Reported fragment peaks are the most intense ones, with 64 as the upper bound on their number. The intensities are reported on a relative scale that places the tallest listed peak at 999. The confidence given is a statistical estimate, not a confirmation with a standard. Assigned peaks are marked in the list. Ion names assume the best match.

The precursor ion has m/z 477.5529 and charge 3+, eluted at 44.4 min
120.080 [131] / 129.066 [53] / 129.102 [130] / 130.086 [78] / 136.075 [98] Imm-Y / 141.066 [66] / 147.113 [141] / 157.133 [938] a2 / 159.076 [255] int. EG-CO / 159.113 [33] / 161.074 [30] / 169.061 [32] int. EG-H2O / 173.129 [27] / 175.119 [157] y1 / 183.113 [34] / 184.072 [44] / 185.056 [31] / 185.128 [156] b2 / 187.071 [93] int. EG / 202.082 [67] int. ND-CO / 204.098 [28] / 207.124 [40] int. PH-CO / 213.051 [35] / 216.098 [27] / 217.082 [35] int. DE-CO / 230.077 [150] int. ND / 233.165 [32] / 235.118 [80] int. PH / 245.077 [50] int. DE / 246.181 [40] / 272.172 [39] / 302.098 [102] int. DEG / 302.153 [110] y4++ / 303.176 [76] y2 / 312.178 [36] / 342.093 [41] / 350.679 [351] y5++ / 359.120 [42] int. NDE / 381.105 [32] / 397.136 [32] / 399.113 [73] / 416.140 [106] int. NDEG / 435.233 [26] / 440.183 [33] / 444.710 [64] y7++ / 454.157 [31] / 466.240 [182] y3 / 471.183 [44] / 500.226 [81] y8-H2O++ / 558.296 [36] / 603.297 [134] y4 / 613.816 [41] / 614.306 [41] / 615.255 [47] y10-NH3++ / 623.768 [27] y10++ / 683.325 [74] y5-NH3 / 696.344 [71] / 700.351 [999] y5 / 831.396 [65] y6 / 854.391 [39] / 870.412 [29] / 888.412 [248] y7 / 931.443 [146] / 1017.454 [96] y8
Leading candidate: AINDEGMPHYQR
Conf.: high
PTMs: none
Formula: C60H91N19O20S
Theoretical neutral mass: 1429.6408 Da
Error: -2.8 ppm
Bonds covered: 9 of 11
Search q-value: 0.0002
Observed mass: 1429.637 Da
Order not shown by the fragments: A1-I2, N3-D4

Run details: The sample was sourced from Marchantia polymorpha. Digestion of the proteins employed trypsin. Peptides were fragmented with HCD and the spectra were recorded on Orbitrap Exploris 480.